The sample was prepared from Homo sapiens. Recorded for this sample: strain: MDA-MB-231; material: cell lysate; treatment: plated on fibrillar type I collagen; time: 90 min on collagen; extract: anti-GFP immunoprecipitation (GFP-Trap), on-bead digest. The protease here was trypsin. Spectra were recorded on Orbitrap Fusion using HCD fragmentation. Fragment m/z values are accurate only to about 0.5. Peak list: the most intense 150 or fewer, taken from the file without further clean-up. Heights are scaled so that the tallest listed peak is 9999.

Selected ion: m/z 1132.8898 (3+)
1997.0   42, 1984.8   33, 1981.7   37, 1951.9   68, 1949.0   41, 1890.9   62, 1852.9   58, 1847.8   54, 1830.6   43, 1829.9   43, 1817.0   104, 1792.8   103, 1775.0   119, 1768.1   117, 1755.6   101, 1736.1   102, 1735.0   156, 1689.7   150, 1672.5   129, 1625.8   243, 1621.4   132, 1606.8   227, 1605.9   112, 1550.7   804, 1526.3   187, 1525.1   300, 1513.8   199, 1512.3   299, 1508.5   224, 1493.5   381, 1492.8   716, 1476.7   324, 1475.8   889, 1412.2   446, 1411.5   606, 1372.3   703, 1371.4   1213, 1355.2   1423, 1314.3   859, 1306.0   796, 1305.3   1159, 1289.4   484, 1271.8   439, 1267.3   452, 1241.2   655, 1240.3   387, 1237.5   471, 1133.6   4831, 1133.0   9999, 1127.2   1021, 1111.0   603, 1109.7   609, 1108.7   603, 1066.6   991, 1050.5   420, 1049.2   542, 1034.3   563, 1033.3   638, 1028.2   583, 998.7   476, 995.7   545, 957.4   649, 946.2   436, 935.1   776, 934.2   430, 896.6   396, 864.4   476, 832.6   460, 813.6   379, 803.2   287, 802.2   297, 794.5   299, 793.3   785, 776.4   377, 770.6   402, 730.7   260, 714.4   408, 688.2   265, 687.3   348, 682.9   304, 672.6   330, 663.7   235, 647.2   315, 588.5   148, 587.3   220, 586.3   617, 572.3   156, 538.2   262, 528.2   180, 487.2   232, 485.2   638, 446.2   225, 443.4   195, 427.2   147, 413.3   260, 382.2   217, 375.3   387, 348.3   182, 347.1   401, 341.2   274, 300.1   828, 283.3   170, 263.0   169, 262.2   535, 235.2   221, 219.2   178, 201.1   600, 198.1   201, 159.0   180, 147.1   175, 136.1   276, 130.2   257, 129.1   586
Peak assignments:
147.1,y1+
262.2,y2+
375.3,y3+
538.2,y4+
793.3,y7+
864.4,y8+
1050.5,y9+
682.9,y12++
1493.5,y13+
1550.7,y14+
832.6,y15++
896.6,y16++
1890.9,y17+
946.2,y17++
1314.3,y23++
1371.4,y24++
957.4,y25+++
1492.8,y26++
995.7,y26+++
1033.3,y27+++
201.1,b2+
300.1,b3+
413.3,b4+
528.2,b5+
770.6,b7+
672.6,b12++
1605.9,b14+
1267.3,b22++
1625.8,b29++
129.1,y1-H2O+
1829.9,b16-NH3+
1127.2,prec-H2O+++
136.1,imm(Y)
159.0,imm(W)
794.5,y7+ isotope
Call: AEVIDKNSGGWWYVQIGEKEGWAPASYIDK
Certainty: secure, 99%
Alternative assignments: -
Calculated monoisotopic mass: 3395.6463 Da
Share of listed intensity explained: 29%
Bond coverage: 20 of 29
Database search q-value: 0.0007
Source protein: SH3 and PX domain-containing protein 2A (SH3PXD2A, Q5TCZ1)
Organism: Homo sapiens
Observed mass: 3395.648 Da